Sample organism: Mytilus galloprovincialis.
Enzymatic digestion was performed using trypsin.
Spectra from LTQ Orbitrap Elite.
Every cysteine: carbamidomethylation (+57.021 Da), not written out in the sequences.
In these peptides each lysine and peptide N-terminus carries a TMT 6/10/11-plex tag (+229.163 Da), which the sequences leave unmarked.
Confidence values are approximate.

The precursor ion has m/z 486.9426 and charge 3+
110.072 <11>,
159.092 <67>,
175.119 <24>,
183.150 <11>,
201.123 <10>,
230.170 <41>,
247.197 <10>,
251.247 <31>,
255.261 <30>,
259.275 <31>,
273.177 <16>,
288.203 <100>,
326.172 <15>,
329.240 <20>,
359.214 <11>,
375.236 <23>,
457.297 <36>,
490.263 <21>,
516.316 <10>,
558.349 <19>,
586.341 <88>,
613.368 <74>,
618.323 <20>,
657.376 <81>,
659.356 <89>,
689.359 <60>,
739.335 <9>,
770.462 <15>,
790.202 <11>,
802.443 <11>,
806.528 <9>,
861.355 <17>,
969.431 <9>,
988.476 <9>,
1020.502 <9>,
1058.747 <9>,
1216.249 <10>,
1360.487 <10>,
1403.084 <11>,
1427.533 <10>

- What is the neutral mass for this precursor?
  The expression (m/z − 1.00728) × 3 evaluates to 1457.806 Da.

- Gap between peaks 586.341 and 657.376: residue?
  Observed 71.035, residue mass 71.037, matched to alanine (A).

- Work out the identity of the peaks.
  175.119 y1 +R
375.236 y3 +IS
490.263 y4 +D
618.323 y5 +Q
689.359 y6 +A
802.443 y7 +L
329.240 b1 +V
457.297 b2 +Q
586.341 b3 +E
657.376 b4 +A
770.462 b5 +L
558.349 a3
230.170 intact tag

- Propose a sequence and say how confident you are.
  VQEALAQDISR
Confidence: 99%